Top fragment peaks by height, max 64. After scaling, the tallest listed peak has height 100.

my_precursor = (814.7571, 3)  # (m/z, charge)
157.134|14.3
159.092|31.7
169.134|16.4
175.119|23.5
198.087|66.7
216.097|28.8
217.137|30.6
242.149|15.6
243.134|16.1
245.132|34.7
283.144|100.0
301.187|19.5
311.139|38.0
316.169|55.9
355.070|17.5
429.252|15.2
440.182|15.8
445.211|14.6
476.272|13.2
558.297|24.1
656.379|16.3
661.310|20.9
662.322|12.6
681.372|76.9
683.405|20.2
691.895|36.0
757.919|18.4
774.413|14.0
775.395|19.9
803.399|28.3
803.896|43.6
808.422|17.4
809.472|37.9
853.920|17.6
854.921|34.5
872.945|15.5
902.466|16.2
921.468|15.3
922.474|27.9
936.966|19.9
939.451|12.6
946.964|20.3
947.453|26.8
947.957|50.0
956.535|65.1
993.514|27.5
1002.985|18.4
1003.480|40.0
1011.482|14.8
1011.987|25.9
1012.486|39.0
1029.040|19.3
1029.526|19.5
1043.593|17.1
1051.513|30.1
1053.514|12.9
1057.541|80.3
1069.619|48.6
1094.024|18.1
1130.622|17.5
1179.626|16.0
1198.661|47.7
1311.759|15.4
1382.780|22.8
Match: GSALGALQELEQN[Deamidated]SPGKWVESIK - moderate; GSALGALQELEQ[Deamidated]NSPGKWVESIK - very low
Measured neutral mass: 2441.249 Da
Annotated peaks, taking the likeliest candidate:
157.134|14.3 (?)
159.092|31.7 (immonium W)
169.134|16.4 (?)
175.119|23.5 (?)
198.087|66.7 (b3-H2O)
216.097|28.8 (b3)
217.137|30.6 (?)
242.149|15.6 (?)
243.134|16.1 (?)
245.132|34.7 (?)
283.144|100.0 (?)
301.187|19.5 (?)
311.139|38.0 (?)
316.169|55.9 (?)
355.070|17.5 (?)
429.252|15.2 (?)
440.182|15.8 (?)
445.211|14.6 (?)
476.272|13.2 (y4)
558.297|24.1 (?)
656.379|16.3 (?)
661.310|20.9 (?)
662.322|12.6 (?)
681.372|76.9 (?)
683.405|20.2 (?)
691.895|36.0 (?)
757.919|18.4 (?)
774.413|14.0 (?)
775.395|19.9 (?)
803.399|28.3 (?)
803.896|43.6 (?)
808.422|17.4 (y14^2)
809.472|37.9 (?)
853.920|17.6 (?)
854.921|34.5 (?)
872.945|15.5 (y15^2)
902.466|16.2 (?)
921.468|15.3 (?)
922.474|27.9 (?)
936.966|19.9 (y16^2)
939.451|12.6 (?)
946.964|20.3 (?)
947.453|26.8 (?)
947.957|50.0 (?)
956.535|65.1 (?)
993.514|27.5 (y17^2)
1002.985|18.4 (?)
1003.480|40.0 (?)
1011.482|14.8 (?)
1011.987|25.9 (?)
1012.486|39.0 (?)
1029.040|19.3 (y18^2)
1029.526|19.5 (?)
1043.593|17.1 (y9)
1051.513|30.1 (?)
1053.514|12.9 (?)
1057.541|80.3 (y19^2)
1069.619|48.6 (?)
1094.024|18.1 (?)
1130.622|17.5 (y10)
1179.626|16.0 (?)
1198.661|47.7 (?)
1311.759|15.4 (?)
1382.780|22.8 (?)

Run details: Sample: Aquifex aeolicus. Proteins were subjected to digestion with trypsin. Spectra were acquired by HCD fragmentation; the instrument was Q Exactive.